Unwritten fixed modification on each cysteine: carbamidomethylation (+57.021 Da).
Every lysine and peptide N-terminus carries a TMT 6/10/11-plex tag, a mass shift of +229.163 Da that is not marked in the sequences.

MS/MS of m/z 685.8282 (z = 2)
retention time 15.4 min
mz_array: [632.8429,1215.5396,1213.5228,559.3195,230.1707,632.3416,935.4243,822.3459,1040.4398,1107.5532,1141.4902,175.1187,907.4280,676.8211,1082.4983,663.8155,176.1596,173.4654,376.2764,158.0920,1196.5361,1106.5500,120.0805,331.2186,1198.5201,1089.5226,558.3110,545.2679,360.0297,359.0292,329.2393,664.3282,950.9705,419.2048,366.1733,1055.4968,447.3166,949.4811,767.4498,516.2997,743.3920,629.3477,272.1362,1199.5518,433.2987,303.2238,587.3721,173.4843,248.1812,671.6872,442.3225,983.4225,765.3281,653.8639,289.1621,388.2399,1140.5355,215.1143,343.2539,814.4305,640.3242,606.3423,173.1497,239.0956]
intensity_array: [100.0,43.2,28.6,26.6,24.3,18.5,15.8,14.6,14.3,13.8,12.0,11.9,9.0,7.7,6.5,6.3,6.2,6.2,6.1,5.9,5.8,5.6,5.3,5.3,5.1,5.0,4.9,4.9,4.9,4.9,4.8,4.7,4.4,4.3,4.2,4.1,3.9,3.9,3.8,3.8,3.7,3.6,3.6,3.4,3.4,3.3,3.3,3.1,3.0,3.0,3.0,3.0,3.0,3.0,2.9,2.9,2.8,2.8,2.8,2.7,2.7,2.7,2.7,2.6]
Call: TGGCCGLFGGR
Est. probability: 99%
Modifications: only the fixed ones
Chemical formula: C53[13C]4H92N17[15N]O17S2
Theoretical neutral mass: 1369.6434 Da
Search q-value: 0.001
Protein: Uncharacterized protein (CHLRE_17g699050v5, A0A2K3CNU2)
Residues: 138-148
Order not shown by the fragments: G3-C5
Peak labels: 175.1187 -> y1; 289.1621 -> y3; 606.3423 -> y6; 983.4225 -> y9; 1040.4398 -> y10; 331.2186 -> b1; 388.2399 -> b2; 765.3281 -> b5; 822.3459 -> b6; 935.4243 -> b7; 1082.4983 -> b8; 1196.5361 -> b10; 158.0920 -> y1-NH3; 215.1143 -> y2-NH3; 272.1362 -> y3-NH3; 419.2048 -> y4-NH3; 303.2238 -> a1; 907.4280 -> a7; 676.8211 -> p-H2O 2+; 120.0805 -> immonium F; 230.1707 -> tag ion

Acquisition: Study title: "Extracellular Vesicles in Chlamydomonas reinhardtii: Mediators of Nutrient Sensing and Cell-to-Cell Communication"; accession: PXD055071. The biological material was derived from Chlamydomonas reinhardtii. Conditions of this sample: material: extracellular vesicles from culture medium. Protease for the digest: trypsin. Acquired on Orbitrap Fusion with HCD.